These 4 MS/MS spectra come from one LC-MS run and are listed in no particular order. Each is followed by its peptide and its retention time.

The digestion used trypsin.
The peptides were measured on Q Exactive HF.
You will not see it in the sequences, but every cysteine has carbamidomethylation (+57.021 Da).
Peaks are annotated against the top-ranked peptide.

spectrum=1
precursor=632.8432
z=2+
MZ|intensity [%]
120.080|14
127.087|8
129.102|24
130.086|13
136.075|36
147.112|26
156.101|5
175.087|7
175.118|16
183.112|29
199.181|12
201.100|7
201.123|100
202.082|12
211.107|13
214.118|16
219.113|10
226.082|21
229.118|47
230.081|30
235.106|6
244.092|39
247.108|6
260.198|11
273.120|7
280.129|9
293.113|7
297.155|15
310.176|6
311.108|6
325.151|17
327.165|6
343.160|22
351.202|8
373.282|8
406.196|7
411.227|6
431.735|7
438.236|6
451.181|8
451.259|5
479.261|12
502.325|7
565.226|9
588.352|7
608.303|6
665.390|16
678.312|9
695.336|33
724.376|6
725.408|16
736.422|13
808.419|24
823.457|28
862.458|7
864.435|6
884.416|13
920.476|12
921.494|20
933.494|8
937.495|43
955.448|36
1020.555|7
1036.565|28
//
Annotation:
m/z 147.112: y1
m/z 260.198: y2
m/z 373.282: y3
m/z 502.325: y4
m/z 665.390: y5
m/z 736.422: y6
m/z 823.457: y7
m/z 937.495: y8
m/z 1036.565: y9
m/z 229.118: b2
m/z 129.102: y1-H2O
m/z 130.086: y1-NH3
m/z 920.476: y8-NH3
m/z 211.107: b2-H2O
m/z 310.176: b3-H2O
m/z 201.123: a2
m/z 273.120: internal NSA
m/z 406.196: internal YEI
m/z 451.181: internal SAYE
m/z 136.075: immonium Y
Match: EVVNSAYEIIK (confidence 99%)
tR = 59.5 min

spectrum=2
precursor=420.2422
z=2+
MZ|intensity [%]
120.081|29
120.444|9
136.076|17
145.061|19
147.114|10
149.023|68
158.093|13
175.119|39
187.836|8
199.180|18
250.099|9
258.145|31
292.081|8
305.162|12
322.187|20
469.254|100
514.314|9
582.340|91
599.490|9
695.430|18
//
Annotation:
m/z 175.119: y1
m/z 322.187: y2
m/z 469.254: y3
m/z 582.340: y4
m/z 695.430: y5
m/z 145.061: b2
m/z 258.145: b3
m/z 158.093: y1-NH3
m/z 305.162: y2-NH3
m/z 120.081: immonium F
Match: SGLIFFR (confidence 98%)
tR = 78.3 min

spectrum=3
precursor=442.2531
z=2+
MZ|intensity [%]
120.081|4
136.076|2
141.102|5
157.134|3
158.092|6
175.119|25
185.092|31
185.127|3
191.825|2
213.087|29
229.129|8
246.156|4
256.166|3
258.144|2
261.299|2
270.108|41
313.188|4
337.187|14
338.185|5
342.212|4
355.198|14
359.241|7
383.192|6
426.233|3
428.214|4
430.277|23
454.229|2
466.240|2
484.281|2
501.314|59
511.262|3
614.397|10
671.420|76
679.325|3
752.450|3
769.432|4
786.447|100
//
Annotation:
m/z 175.119: y1
m/z 246.156: y2
m/z 359.241: y3
m/z 430.277: y4
m/z 501.314: y5
m/z 614.397: y6
m/z 671.420: y7
m/z 786.447: y8
m/z 213.087: b2
m/z 270.108: b3
m/z 383.192: b4
m/z 454.229: b5
m/z 158.092: y1-NH3
m/z 229.129: y2-NH3
m/z 342.212: y3-NH3
m/z 185.092: a2
m/z 355.198: a4
m/z 426.233: a5
m/z 157.134: internal LA-CO
m/z 185.127: internal LA
m/z 256.166: internal LAA
m/z 313.188: internal GLAA
Match: PDGLAALAR (confidence 99%)
tR = 90.7 min

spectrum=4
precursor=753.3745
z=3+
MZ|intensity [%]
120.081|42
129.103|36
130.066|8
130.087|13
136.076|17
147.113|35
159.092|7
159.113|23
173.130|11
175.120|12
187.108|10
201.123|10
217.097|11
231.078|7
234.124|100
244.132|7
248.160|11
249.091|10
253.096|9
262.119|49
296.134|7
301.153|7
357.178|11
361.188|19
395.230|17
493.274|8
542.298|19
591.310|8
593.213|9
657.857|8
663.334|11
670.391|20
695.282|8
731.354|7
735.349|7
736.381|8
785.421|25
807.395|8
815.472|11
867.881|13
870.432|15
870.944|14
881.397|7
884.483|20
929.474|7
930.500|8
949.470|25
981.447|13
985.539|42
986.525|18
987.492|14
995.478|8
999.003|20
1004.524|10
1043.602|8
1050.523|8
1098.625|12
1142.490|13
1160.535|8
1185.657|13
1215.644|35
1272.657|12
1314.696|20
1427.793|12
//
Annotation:
m/z 147.113: y1
m/z 248.160: y2
m/z 395.230: y3
m/z 542.298: y4
m/z 670.391: y5
m/z 785.421: y6
m/z 884.483: y7
m/z 985.539: y8
m/z 493.274: y8++
m/z 1098.625: y9
m/z 1185.657: y10
m/z 870.432: y15++
m/z 949.470: y17++
m/z 999.003: y18++
m/z 262.119: b2
m/z 361.188: b3
m/z 129.103: y1-H2O
m/z 130.087: y1-NH3
m/z 1142.490: b11-H2O
m/z 234.124: a2
m/z 159.113: internal VS-CO
m/z 173.130: internal SL-CO
m/z 187.108: internal VS
m/z 201.123: internal SL
m/z 244.132: internal DK
m/z 296.134: internal SAH
m/z 120.081: immonium F
Match: NFVSAHDTNSSLTVDKFFTK (confidence 99%)
tR = 66.7 min